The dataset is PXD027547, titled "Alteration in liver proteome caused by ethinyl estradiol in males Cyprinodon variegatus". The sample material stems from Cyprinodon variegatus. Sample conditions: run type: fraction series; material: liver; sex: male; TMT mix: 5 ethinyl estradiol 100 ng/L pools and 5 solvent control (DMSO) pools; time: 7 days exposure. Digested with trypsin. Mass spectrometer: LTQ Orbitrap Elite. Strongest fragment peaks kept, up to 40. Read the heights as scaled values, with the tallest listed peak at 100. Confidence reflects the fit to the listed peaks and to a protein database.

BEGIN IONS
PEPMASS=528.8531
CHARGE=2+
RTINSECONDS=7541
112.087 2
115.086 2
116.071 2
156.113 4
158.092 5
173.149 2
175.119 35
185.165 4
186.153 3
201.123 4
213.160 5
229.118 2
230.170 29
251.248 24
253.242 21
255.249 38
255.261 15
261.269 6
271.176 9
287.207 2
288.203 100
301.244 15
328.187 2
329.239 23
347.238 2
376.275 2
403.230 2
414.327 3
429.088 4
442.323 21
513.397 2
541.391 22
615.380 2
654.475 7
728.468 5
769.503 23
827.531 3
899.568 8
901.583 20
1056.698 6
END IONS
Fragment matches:
ion	m/z
R-NH3 immonium	112.087
y1-NH3	158.092
y1	175.119
int. IV-CO	185.165
int. LD-CO	201.123
int. IV	213.160
int. LD	229.118
cleaved tag	230.170
y2-NH3	271.176
y2	288.203
a1	301.244
int. VLD	328.187
b1	329.239
y3	403.230
a2	414.327
b2	442.323
a3	513.397
b3	541.391
y5	615.380
b4	654.475
y6	728.468
b5	769.503
precursor	1056.698
Best candidate: (+229.16)-VIVLDIR (99%)
Mods: a TMT 6/10/11-plex tag on the N-terminus
Precursor error: +1.0 ppm
Bonds covered: 6 of 6
Species: Cyprinodon variegatus
Observed mass: 1055.692 Da